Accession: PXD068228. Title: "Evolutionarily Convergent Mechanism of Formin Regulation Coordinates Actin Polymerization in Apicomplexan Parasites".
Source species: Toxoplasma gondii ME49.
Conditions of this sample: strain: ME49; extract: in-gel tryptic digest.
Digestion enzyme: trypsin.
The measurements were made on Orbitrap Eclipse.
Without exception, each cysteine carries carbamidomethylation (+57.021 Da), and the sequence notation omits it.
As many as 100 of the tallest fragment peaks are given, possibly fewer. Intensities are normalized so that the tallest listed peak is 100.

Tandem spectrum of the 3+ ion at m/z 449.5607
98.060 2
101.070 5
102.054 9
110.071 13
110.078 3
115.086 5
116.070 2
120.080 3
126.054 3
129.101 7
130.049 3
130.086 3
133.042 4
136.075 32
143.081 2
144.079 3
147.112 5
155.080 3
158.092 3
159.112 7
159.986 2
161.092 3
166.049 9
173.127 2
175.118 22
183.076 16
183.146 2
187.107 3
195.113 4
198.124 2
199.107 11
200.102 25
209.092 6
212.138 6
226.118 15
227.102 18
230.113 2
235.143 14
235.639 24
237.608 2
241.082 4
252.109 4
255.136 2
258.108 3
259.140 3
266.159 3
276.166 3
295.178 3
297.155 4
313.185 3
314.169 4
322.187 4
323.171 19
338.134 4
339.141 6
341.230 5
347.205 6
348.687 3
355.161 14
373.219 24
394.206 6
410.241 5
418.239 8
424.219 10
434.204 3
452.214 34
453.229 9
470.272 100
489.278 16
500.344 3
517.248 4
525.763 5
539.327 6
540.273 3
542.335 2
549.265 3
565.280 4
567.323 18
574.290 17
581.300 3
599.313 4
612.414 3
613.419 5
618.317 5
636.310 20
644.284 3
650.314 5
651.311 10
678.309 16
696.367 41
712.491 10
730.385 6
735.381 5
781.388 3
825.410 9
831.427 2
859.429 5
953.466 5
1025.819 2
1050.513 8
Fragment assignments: 175.118: y1 +R | 276.166: y2 +T | 373.219: y3 +P | 470.272: y4 +P | 235.639: y4^2 | 599.313: y5 +E | 696.367: y6 +P | 348.687: y6^2 | 825.410: y7 +E | 953.466: y8 +Q | 1050.513: y9 +P | 525.763: y9^2 | 574.290: y10^2 +P | 200.102: b2 +AQ | 297.155: b3 +P | 394.206: b4 +P | 651.311: b6 +QE | 158.092: y1-NH3 | 259.140: y2-NH3 | 581.300: y5-H2O | 517.248: y9-NH3^2 | 565.280: y10-H2O^2 | 183.076: b2-NH3 | 195.113: int(PP) | 198.124: int(QP-CO) | 199.107: int(PT) | 209.092: int(EP-H2O) | 226.118: int(QP) | 227.102: int(EP) | 230.113: int(QE-CO) | 258.108: int(QE) | 323.171: int(QPP) | 355.161: int(PQE) | 452.214: int(PPQE) | 549.265: int(PPQEP) | 678.309: int(PPQEPE) | 101.070: imm. Q | 102.054: imm. E
Match: AQPPQEPEPPTR (very strong, 99%)
Modified residues: none; Matched intensity: 60%; Bonds covered: 10 of 11; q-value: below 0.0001; Precursor neutral mass: 1345.660 Da